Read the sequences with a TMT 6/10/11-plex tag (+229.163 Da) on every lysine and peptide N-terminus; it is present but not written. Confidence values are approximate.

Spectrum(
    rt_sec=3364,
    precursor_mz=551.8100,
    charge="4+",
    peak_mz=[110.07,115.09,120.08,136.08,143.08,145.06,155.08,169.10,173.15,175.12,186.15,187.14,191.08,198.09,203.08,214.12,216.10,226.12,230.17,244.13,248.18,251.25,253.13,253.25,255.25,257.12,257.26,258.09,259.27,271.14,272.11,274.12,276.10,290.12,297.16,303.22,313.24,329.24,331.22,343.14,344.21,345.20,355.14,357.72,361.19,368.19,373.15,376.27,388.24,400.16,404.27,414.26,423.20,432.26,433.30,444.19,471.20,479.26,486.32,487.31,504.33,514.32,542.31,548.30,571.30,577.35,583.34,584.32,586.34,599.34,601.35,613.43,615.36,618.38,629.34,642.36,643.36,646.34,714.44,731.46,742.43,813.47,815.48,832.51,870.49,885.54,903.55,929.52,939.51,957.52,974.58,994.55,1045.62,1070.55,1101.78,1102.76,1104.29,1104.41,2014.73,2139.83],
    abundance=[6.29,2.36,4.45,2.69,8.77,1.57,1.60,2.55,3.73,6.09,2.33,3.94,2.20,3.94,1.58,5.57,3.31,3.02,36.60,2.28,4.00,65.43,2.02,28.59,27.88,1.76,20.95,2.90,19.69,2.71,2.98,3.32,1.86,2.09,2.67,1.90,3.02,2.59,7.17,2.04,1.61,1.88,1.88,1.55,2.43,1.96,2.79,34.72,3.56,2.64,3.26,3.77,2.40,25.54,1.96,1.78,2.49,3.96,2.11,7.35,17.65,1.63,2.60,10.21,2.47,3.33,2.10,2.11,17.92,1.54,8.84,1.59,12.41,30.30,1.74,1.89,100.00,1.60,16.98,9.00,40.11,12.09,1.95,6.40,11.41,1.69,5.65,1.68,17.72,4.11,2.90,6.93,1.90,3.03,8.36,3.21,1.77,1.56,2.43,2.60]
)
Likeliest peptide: TTPGGVAGSMAAAATLNQK
Confidence in the match: 0.99
PTMs: only the fixed ones
Elemental formula: C88[13C]8H164N24[15N]2O30S
Calculated mass: 2203.2036 Da
Mass error: +3.3 ppm
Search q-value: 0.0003
Source protein: SMP domain-containing protein (KIW84_061671, A0A9D4W4V1)
Taxon: Pisum sativum
Neutral mass: 2203.211 Da
Marked peaks: 643.36 b5, 742.43 b6, 230.17 intact tag, 376.27 y1, 618.38 y3, 432.26 b2, 586.34 b4, 939.51 b9-H2O, 504.33 y2, 714.44 y4-NH3, 615.36 a5, 813.47 b7, 870.49 b8, 731.46 y4, 601.35 y3-NH3, 143.08 internal-AA, 487.31 y2-NH3, 331.22 b1, 832.51 y5, 903.55 y6, 214.12 internal-GGV, 957.52 b9, 198.09 internal-AGS-H2O, 414.26 b2-H2O, 274.12 internal-MAA, 216.10 internal-AGS, 404.27 a2, 1070.55 b10-H2O, 226.12 internal-AAT-H2O, 272.11 internal-SMA-H2O, 258.09 internal-GSM-H2O, 974.58 y7, 115.09 internal-AA-CO, 244.13 internal-AAT, 486.32 y2-H2O, 290.12 internal-SMA, 815.48 y5-NH3, 1045.62 y8, 303.22 a1, 276.10 internal-GSM, 885.54 y6-H2O, 929.52 a9, 155.08 internal-PG, 203.08 internal-MA, 145.06 internal-GS, 357.72 y4-NH3 2+

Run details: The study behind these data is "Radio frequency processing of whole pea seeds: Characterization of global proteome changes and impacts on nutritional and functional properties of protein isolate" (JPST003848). The sample under study is from Lathyrus oleraceus subsp. oleraceus. Sample conditions: material: seed protein isolate. Proteins were proteolysed with trypsin. The measurements were made on Q Exactive.